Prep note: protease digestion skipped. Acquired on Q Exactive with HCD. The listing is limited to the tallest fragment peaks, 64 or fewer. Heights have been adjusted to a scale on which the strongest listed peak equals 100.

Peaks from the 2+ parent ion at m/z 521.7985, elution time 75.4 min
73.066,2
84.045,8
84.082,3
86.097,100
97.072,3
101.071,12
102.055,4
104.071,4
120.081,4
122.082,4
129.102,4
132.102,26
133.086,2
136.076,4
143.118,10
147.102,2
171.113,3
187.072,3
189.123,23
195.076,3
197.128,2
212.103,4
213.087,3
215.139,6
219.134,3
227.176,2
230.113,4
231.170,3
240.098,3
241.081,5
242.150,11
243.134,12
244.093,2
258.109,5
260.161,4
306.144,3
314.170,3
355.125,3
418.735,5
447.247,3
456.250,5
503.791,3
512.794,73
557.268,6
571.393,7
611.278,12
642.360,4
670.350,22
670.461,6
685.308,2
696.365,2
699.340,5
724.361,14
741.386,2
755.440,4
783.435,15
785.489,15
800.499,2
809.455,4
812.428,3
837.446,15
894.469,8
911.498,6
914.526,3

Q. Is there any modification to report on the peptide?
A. None.

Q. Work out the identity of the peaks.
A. immonium E-H2O at 84.045 | immonium L/I at 86.097 | a1+ at 101.071 | immonium E at 102.055 | y1+ at 132.102 | y2-H2O+ at 171.113 | y2+ at 189.123 | int(LI) at 227.176 | a2+ at 230.113 | b2-H2O+ at 240.098 | b2-NH3+ at 241.081 | b2+ at 258.109 | b5-NH3++ at 306.144 | b3-H2O+ at 355.125 | b7-H2O++ at 418.735 | b8-H2O++ at 447.247 | b8++ at 456.250 | p-H2O++ at 512.794 | y5+ at 571.393 | b5-NH3+ at 611.278 | y6+ at 670.461 | b6-NH3+ at 724.361 | b6+ at 741.386 | y7+ at 785.489 | b7-NH3+ at 837.446 | b8-NH3+ at 894.469 | b8+ at 911.498 | y8+ at 914.526

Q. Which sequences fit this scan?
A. QEDVRLIGL
Confidence: strong, 90%

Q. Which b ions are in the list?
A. b2, b6 and b8.

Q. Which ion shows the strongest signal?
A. Assignment for m/z 86.097: immonium L/I, i.e. the immonium ion of leucine or isoleucine.

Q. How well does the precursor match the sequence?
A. The expected m/z is 521.7982, making the error +0.6 ppm.